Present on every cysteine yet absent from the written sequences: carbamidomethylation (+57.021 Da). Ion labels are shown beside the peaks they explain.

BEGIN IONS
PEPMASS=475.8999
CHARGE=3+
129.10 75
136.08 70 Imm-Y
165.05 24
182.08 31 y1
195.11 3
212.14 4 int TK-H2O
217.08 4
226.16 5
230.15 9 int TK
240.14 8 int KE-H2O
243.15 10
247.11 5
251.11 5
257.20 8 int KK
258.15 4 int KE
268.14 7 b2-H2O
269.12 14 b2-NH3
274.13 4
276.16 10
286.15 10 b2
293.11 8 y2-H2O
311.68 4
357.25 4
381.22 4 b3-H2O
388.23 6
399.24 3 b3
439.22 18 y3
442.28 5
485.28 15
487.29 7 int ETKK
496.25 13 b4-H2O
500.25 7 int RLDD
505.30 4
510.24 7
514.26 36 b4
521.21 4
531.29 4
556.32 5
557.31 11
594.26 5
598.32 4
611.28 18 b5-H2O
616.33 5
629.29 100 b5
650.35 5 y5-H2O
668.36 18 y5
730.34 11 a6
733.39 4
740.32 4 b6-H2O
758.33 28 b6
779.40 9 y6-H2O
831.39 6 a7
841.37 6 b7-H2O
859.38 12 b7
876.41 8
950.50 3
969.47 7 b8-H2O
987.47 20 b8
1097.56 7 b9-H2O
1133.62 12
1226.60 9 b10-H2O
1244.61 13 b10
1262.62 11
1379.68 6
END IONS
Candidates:
#1 ERLDDETKKEY (99%)
PTMs: none
Explained intensity: 66%
From protein: Dietary restriction down regulated (drd-5, Q20840)
Precursor neutral mass: 1424.678 Da
Residues the ladder does not order: E1-R2, K9-E10

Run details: The sample is from Caenorhabditis elegans. Conditions of this sample: strain: syp-4::ha(ie29); gfp::cosa-1(meIs8); genotype: HA-tagged SYP-4, GFP-tagged COSA-1; material: meiotic nuclei from germline; time: young adult (48 hours after L1); medium: peptone-enriched nematode growth medium with E. coli OP50; treatment: bait: anti-HA antibody (SYP-4::HA); extract: anti-HA immunoprecipitation, in-gel digestion. enzyme=chymotrypsin.